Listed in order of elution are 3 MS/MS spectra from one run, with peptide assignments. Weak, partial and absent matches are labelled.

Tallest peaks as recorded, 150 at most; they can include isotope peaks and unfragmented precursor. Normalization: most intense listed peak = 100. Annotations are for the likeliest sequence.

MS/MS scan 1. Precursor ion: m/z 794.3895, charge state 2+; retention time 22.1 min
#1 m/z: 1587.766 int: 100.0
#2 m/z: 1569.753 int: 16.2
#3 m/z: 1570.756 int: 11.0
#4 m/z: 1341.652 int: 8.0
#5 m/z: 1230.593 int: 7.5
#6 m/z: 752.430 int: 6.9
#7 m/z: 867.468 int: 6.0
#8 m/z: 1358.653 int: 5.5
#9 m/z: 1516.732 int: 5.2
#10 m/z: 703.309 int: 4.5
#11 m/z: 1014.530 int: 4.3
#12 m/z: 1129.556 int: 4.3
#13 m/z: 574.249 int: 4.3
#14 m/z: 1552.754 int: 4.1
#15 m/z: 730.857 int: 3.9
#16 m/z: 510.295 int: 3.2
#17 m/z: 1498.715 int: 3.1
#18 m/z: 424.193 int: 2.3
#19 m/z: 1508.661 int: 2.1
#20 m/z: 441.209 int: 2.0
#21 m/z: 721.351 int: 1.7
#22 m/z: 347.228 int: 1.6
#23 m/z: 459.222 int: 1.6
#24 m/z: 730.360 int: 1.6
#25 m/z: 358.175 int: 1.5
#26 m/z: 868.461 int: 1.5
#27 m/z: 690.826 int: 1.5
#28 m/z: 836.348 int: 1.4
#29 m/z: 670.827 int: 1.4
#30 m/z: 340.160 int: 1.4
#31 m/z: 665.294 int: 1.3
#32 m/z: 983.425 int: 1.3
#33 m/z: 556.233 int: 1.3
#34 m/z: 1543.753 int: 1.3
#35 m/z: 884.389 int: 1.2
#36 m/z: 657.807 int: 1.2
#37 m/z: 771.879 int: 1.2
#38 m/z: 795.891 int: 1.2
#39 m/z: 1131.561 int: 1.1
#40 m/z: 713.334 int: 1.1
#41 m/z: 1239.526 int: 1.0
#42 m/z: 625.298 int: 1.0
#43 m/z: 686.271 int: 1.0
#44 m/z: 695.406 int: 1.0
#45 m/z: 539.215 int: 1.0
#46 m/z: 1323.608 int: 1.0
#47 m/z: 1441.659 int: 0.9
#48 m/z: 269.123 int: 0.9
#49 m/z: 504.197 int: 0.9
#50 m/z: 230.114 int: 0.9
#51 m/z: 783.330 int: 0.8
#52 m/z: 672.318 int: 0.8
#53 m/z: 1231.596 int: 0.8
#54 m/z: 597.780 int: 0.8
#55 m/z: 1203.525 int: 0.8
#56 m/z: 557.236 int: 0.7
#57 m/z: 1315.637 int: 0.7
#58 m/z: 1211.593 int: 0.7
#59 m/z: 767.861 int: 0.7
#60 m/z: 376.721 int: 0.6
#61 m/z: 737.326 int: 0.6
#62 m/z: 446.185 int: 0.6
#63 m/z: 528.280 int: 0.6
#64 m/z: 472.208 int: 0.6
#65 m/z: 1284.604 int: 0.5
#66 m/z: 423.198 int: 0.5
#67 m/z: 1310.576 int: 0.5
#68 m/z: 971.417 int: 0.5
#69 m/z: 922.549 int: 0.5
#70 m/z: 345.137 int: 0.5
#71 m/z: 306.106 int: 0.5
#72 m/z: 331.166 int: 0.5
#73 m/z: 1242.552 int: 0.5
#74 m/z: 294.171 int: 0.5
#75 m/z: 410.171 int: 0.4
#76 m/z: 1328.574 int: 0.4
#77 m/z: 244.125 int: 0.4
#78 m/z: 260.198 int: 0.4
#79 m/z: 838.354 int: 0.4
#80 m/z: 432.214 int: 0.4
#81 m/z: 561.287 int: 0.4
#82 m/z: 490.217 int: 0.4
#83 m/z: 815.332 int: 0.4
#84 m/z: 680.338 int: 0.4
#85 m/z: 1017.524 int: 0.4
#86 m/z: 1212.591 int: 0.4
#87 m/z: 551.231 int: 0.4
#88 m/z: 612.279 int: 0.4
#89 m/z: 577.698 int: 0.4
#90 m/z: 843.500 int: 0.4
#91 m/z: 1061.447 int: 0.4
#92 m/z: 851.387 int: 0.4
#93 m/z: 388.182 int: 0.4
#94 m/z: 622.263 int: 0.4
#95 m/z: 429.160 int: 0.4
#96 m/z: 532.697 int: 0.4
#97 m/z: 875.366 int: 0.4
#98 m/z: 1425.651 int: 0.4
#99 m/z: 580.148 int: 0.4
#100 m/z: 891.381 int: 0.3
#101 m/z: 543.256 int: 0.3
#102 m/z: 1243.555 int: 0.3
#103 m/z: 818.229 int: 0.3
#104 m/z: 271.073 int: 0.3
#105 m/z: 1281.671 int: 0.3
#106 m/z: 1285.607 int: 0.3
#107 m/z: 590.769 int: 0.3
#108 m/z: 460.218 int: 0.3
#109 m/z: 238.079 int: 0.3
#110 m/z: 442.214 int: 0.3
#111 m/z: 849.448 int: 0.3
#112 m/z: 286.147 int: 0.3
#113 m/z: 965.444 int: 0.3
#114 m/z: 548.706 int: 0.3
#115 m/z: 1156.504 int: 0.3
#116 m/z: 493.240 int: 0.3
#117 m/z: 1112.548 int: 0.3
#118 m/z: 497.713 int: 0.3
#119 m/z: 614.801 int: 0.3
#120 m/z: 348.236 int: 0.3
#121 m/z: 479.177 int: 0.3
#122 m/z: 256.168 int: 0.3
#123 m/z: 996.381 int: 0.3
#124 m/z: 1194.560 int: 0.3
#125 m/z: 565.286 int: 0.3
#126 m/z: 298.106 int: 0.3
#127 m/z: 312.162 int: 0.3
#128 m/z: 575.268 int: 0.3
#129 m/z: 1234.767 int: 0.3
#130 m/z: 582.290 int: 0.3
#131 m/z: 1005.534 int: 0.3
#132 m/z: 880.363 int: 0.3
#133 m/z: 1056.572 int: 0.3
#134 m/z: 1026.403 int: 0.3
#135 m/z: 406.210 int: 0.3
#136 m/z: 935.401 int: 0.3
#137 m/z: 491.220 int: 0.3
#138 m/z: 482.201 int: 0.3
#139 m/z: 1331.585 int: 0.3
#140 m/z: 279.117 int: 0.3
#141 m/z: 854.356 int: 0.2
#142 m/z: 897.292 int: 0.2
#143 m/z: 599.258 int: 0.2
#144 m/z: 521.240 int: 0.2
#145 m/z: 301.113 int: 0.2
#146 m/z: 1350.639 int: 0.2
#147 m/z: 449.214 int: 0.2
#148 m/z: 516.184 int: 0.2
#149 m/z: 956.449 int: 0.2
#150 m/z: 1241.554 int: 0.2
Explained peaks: 1587.766 = precursor, 1341.652 = y11-NH3, 1230.593 = y10, 752.430 = y6, 867.468 = y7, 1358.653 = y11, 1516.732 = y13, 703.309 = b7-H2O, 1014.530 = y8, 1129.556 = y9, 574.249 = b6, 510.295 = y4, 1498.715 = y13-H2O, 441.209 = b5-H2O, 721.351 = y12-H2O^2+, 347.228 = y3, 459.222 = b5, 730.360 = y12^2+, 358.175 = b4, 836.348 = b8, 670.827 = y11-H2O^2+, 340.160 = b4-H2O, 556.233 = b6-H2O, 695.406 = y5, 1441.659 = b13, 230.114 = b3, 1231.596 = y10 isotope, 557.236 = b6-H2O isotope, 1310.576 = b12-H2O, 1328.574 = b12, 260.198 = y2, 612.279 = b11-H2O^2+, 1061.447 = b10-NH3, 388.182 = GTQT internal, 875.366 = b9-H2O, 442.214 = b5-H2O isotope, 849.448 = y7-H2O, 493.240 = GK[Carbamidomethyl]YS internal, 1112.548 = y9-NH3, 479.177 = TDFD internal, 565.286 = y9^2+, 406.210 = GK[Carbamidomethyl]Y internal, 521.240 = DGK[Carbamidomethyl]Y internal, 1241.554 = b11
Possible sequences:
  AGTQTDFDGK[Carbamidomethyl]YSIK (0.90)
Theoretical neutral mass: 1586.7577 Da
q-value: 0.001

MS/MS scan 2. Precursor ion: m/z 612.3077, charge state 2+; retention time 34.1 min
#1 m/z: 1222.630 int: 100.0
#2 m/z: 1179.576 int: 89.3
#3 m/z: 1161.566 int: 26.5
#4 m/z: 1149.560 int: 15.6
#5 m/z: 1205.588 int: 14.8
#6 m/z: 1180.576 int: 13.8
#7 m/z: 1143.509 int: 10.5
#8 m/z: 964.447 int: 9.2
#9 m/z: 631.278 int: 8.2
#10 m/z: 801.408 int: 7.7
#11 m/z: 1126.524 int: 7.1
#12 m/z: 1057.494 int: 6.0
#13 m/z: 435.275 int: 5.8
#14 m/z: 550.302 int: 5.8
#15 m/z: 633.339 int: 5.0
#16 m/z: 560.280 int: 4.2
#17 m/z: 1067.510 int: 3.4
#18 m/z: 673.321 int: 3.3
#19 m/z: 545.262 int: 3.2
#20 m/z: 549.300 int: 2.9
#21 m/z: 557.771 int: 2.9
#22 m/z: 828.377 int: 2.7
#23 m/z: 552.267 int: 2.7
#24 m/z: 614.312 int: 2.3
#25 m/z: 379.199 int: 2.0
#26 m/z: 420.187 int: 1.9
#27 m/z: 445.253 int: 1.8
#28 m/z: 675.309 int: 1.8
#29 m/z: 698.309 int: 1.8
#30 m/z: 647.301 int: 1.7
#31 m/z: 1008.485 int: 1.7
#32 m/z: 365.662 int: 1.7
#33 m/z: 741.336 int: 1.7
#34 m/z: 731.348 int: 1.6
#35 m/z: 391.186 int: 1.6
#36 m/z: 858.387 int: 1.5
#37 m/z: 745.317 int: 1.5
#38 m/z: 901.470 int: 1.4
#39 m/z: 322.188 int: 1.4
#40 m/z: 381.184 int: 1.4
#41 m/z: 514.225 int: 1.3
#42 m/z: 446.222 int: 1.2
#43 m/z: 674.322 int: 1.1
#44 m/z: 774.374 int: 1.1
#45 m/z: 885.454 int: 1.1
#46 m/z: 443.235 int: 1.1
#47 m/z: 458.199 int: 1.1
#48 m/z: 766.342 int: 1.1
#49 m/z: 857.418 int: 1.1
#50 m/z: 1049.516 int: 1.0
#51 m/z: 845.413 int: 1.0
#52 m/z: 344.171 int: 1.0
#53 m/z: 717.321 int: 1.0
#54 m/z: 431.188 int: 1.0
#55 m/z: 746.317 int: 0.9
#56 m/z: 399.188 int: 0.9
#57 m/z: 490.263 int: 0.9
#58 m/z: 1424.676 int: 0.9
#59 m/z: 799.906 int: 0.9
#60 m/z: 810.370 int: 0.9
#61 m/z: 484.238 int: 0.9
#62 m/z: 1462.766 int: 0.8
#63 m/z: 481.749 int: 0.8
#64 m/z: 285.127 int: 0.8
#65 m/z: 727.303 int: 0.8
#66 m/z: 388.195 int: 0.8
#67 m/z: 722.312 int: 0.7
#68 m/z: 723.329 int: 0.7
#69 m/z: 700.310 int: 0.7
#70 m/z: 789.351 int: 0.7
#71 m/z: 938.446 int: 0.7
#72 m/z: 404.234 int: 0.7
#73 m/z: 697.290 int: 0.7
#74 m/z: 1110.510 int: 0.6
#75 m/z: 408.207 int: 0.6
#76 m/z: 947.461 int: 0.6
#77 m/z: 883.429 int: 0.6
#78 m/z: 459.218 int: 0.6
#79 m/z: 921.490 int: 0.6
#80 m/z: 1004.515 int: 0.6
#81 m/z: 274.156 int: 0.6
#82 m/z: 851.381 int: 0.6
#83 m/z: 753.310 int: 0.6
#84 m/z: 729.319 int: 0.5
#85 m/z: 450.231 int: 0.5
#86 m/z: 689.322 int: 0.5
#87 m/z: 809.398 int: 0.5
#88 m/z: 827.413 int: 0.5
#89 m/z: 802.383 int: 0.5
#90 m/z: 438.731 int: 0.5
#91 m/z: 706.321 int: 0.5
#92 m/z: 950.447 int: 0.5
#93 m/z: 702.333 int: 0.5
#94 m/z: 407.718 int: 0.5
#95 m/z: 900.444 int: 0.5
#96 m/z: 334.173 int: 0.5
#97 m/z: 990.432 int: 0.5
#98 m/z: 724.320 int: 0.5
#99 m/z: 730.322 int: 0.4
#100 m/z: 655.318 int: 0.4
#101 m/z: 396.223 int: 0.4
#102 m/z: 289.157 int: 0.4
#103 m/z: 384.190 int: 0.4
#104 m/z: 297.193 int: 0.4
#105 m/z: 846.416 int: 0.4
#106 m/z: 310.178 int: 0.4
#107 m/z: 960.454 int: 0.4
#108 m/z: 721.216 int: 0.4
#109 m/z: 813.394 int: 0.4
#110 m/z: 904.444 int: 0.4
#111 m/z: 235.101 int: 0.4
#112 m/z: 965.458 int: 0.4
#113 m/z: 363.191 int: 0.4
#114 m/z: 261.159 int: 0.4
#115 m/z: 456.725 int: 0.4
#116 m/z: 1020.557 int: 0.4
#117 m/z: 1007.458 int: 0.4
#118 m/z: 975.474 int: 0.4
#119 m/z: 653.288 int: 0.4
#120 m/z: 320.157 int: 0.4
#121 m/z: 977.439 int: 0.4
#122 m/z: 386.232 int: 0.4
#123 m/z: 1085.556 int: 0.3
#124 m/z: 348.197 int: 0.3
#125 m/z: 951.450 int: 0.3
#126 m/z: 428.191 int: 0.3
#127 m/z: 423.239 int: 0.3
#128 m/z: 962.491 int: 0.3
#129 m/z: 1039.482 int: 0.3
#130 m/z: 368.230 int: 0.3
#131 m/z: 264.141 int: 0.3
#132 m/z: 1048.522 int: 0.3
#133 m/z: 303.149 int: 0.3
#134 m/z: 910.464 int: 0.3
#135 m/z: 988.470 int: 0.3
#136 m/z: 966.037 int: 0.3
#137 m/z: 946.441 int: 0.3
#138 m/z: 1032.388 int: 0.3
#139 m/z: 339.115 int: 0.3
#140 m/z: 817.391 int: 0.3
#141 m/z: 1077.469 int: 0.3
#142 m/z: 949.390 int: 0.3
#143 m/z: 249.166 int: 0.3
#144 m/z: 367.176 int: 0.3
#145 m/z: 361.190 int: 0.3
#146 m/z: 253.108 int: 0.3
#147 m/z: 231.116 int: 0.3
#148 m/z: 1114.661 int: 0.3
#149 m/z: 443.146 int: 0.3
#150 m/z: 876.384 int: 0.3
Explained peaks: 435.275 = y3, 633.339 = b6-NH3, 560.280 = y9-NH3^2+, 549.300 = b5, 828.377 = y7-NH3, 379.199 = b3, 675.309 = y5, 1008.485 = y8, 322.188 = y2, 774.374 = y6, 845.413 = y7, 789.351 = b7, 450.231 = b4, 827.413 = y7-H2O, 846.416 = y7 isotope, 361.190 = b3-H2O
Possible sequences:
  SKYAVTDLFR, carrying an aluminium ion in place of three protons (+23.958 Da) at an undetermined site (0.40)
  anything else (0.60)

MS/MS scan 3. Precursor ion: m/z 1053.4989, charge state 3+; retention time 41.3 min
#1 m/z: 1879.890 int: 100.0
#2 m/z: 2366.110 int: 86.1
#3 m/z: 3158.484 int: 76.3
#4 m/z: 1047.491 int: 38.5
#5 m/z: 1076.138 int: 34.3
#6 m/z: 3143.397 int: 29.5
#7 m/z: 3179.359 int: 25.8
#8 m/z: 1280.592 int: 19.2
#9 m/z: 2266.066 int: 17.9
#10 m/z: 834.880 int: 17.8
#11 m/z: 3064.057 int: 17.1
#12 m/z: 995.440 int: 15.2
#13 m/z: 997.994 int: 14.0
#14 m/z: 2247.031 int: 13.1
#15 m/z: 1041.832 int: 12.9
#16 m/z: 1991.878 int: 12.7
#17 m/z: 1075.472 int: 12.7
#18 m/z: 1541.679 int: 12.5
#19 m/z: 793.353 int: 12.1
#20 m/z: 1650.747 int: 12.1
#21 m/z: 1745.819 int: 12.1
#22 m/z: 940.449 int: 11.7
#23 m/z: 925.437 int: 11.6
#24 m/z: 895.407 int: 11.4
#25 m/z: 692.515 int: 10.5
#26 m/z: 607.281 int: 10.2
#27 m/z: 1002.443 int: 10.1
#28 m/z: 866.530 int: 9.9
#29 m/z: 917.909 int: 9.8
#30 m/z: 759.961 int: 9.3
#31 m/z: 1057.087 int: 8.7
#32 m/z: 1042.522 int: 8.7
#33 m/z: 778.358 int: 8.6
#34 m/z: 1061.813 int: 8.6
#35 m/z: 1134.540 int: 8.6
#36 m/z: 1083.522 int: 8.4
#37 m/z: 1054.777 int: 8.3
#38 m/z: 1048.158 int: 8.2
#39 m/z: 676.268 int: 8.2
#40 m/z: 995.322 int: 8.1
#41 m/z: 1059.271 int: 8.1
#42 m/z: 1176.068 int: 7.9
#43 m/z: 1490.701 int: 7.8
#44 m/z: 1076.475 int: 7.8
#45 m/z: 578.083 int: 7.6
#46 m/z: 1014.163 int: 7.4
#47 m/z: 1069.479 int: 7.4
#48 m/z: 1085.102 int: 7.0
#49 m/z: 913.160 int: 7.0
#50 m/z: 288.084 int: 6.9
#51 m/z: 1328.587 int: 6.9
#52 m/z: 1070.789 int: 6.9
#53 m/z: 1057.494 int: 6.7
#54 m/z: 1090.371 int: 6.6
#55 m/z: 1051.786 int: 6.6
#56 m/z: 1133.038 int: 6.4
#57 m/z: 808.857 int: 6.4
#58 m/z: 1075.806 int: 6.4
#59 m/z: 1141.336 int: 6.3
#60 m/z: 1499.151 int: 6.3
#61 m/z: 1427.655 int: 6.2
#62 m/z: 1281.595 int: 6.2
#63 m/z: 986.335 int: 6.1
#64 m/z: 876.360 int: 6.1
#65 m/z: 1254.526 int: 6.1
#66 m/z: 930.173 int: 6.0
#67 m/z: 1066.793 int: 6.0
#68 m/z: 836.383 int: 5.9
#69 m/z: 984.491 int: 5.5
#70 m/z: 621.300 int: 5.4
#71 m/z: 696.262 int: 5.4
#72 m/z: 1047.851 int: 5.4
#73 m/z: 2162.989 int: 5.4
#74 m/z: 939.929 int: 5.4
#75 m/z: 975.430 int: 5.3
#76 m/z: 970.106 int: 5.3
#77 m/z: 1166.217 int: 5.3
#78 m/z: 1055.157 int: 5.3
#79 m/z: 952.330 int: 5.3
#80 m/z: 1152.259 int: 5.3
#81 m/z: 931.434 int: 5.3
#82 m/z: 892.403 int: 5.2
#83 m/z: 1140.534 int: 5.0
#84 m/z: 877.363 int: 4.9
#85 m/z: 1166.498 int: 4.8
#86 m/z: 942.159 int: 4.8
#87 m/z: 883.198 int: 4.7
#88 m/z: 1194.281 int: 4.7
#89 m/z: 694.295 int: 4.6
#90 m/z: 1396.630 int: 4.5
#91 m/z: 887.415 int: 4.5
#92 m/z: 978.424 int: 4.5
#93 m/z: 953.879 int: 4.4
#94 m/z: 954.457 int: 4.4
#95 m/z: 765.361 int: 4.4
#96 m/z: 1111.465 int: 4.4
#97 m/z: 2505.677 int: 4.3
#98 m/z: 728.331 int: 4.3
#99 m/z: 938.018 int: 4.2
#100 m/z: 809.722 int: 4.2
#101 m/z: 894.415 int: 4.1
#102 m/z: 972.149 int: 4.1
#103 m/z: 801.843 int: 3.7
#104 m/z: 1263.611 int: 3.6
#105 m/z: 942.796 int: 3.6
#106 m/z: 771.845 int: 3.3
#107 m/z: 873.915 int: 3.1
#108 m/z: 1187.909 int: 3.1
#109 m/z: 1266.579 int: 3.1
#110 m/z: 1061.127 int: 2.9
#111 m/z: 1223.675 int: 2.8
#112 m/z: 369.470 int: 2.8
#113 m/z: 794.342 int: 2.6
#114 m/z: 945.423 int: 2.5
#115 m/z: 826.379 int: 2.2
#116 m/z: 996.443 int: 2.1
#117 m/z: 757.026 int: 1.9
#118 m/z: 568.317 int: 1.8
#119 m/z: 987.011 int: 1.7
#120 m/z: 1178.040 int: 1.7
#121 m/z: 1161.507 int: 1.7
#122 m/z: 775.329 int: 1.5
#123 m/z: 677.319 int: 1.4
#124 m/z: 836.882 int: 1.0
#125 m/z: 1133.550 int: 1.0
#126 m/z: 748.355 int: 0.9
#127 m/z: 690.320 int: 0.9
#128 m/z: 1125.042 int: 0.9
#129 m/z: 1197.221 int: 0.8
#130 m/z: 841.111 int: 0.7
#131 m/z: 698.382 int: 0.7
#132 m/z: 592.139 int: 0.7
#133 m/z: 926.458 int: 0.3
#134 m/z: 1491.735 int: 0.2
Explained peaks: 1879.890 = y18, 2366.110 = y23, 3158.484 = precursor, 1047.491 = precursor-H2O^3+, 995.440 = b9, 2247.031 = y22-H2O, 1541.679 = y15, 793.353 = b7, 1745.819 = b16, 940.449 = y18^2+, 925.437 = y9, 778.358 = y8, 676.268 = b6-H2O, 288.084 = GDD internal, 1133.038 = y22^2+, 931.434 = y18-H2O^2+, 1140.534 = y11, 1166.498 = b11, 694.295 = b6, 765.361 = a7, 894.415 = b8, 826.379 = y16-H2O^2+, 996.443 = b9 isotope, 775.329 = b7-H2O, 677.319 = y7
Possible sequences:
  WAADSYVTTNGLPIQQTGN[Deamidated]SQFTGDDTAAK (0.30)
  WAADSYVTTN[Deamidated]GLPIQQTGNSQFTGDDTAAK (0.25)
  WAADSYVTTNGLPIQQ[Deamidated]TGNSQFTGDDTAAK (0.25)
  anything else (0.20)
Positional isomers that this scan does not fully resolve.

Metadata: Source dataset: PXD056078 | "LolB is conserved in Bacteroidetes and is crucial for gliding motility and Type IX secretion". The sample originates from Flavobacterium johnsoniae. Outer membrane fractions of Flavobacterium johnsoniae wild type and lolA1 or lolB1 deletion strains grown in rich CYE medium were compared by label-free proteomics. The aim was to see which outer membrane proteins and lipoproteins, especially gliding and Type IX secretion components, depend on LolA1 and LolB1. Proteolysis was carried out with trypsin. The mass spectrometer was timsTOF Pro.